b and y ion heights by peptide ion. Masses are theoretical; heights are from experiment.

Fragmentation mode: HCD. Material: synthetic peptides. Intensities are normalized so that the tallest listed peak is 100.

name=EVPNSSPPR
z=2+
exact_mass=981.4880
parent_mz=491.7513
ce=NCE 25
175.1190 = 1 y1
229.1183 = 4 b2
272.1717 = 1 y2
326.1711 = 1 b3
369.2245 = 4 y3
377.6957 = 100 y7++
427.2299 = 1 y8++
456.2565 = 2 y4
527.2460 = 1 b5
543.2885 = 3 y5
614.2780 = 1 b6
657.3315 = 2 y6
754.3842 = 15 y7

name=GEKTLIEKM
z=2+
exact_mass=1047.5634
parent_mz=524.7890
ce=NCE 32
150.0583 = 51 y1
187.0713 = 25 b2
278.1533 = 100 y2
315.1663 = 21 b3
407.1959 = 48 y3
416.2140 = 34 b4
431.7570 = 37 y7++
450.2635 = 11 b8++
496.2783 = 5 y8++
520.2800 = 38 y4
529.2980 = 44 b5
633.3640 = 39 y5
642.3821 = 55 b6
734.4117 = 69 y6
771.4247 = 41 b7
862.5067 = 31 y7
899.5197 = 9 b8

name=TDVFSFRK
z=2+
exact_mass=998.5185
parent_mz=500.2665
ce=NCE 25
147.1128 = 4 y1
217.0819 = 56 b2
269.1608 = 1 y4++
303.2139 = 2 y2
316.1503 = 37 b3
342.6950 = 6 y5++
392.2292 = 78 y6++
427.2138 = 1 b7++
449.7427 = 19 y7++
450.2823 = 6 y3
463.2187 = 3 b4
537.3143 = 53 y4
550.2507 = 1 b5
684.3828 = 100 y5
783.4512 = 40 y6
853.4203 = 4 b7
898.4781 = 6 y7

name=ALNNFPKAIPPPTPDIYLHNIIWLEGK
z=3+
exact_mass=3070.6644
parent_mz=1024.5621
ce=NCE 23
147.1128 = 5 y1
204.1343 = 22 y2
333.1768 = 15 y3
413.2143 = 5 b4
446.2609 = 14 y4
533.8058 = 9 b10++
555.3087 = 16 y9++
560.2827 = 26 b5
582.3322 = 5 b11++
611.8508 = 7 y10++
632.3402 = 20 y5
681.3824 = 6 b13++
745.4243 = 6 y6
749.9245 = 21 y12++
785.4304 = 6 b7
787.4223 = 9 b15++
843.9643 = 8 b16++
855.9643 = 65 y14++
856.4676 = 54 b8
925.4960 = 19 b17++
969.5516 = 83 b9
972.5513 = 23 y8
1003.5410 = 34 y17++
1050.5675 = 19 b19++
1052.0673 = 100 y18++
1066.6044 = 7 b10
1107.5890 = 10 b20++
1108.6094 = 12 y19++
1109.6102 = 31 y9
1164.1310 = 9 b21++
1220.6730 = 18 b22++
1222.6942 = 10 y10
1256.7018 = 32 y22++
1361.7576 = 23 b13
1370.2546 = 7 b24++
1385.7576 = 14 y11
1434.7760 = 20 b25++
1710.9214 = 10 y14

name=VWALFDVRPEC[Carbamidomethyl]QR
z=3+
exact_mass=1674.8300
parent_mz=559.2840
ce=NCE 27
175.1190 = 1 y1
286.1550 = 14 b2
303.1775 = 1 y2
357.1921 = 5 b3
423.2060 = 1 y6++
463.2082 = 1 y3
470.2762 = 1 b4
472.7402 = 20 y7++
494.2742 = 1 b8++
530.2537 = 3 y8++
603.7878 = 12 y9++
617.3446 = 1 b5
660.3299 = 19 y10++
687.3372 = 1 b11++
689.3035 = 1 y5
695.8484 = 100 y11++
732.3715 = 1 b6
788.8881 = 17 y12++
944.4731 = 1 y7

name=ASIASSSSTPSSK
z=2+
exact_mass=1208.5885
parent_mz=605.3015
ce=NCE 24
272.1605 = 39 b3
343.1976 = 39 b4
418.2296 = 38 y4
430.2296 = 13 b5
517.2617 = 14 b6
526.2669 = 32 y11++
606.3093 = 43 y6
693.3414 = 30 y7
780.3734 = 53 y8
867.4054 = 100 y9
938.4425 = 90 y10

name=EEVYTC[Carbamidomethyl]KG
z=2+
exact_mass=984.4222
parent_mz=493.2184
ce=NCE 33
204.1343 = 58 y2
259.0925 = 100 b2
314.6416 = 5 y5++
358.1609 = 3 b3
364.1649 = 68 y3
465.2126 = 74 y4
628.2759 = 54 y5
727.3444 = 14 y6
856.3869 = 2 y7